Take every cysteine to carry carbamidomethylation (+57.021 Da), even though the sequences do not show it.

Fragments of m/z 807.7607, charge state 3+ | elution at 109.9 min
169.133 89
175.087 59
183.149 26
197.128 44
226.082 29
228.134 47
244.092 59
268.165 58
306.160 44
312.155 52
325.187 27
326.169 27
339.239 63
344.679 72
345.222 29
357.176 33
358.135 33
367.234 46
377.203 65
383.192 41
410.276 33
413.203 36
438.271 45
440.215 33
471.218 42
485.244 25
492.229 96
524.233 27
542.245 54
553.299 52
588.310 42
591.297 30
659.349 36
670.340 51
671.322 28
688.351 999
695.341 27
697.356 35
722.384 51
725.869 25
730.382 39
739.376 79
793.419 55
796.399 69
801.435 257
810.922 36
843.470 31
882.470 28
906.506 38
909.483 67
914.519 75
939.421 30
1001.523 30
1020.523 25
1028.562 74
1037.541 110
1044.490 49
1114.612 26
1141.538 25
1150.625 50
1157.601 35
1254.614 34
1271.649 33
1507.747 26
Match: LGPVADWGLQLNENLIPVDTEK
ID confidence: 0.99
Not ruled out: n/a
Molecular formula: C109H173N27O35 | Monoisotopic mass: 2420.2587 Da | Error: +0.6 ppm | Matched intensity: 78% | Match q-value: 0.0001 | Measured neutral mass: 2420.260 Da
Peaks accounted for: 377.203 y3+; 492.229 y4+; 591.297 y5+; 688.351 y6+; 344.679 y6++; 801.435 y7+; 914.519 y8+; 1028.562 y9+; 1157.601 y10+; 1271.649 y11+; 268.165 b3+; 367.234 b4+; 438.271 b5+; 553.299 b6+; 739.376 b7+; 796.399 b8+; 909.483 b9+; 1037.541 b10+; 1150.625 b11+; 1507.747 b14+; 670.340 y6-H2O+; 671.322 y6-NH3+; 1254.614 y11-NH3+; 1020.523 b10-NH3+; 339.239 a4+; 410.276 a5+; 169.133 internal PV-CO; 197.128 internal PV; 226.082 internal NE-H2O; 228.134 internal LN; 244.092 internal NE; 312.155 internal PVD; 325.187 internal GPVA; 357.176 internal LNE; 358.135 internal NEN; 383.192 internal PVAD; 413.203 internal PVDT; 471.218 internal LNEN; 542.245 internal PVDTE

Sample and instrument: In terms of species, the sample is from Methylocystis hydrogenophila. Recorded for this sample: strain: SC2; material: cells. Digestion enzyme: trypsin. Mass spectrometer used: Q Exactive.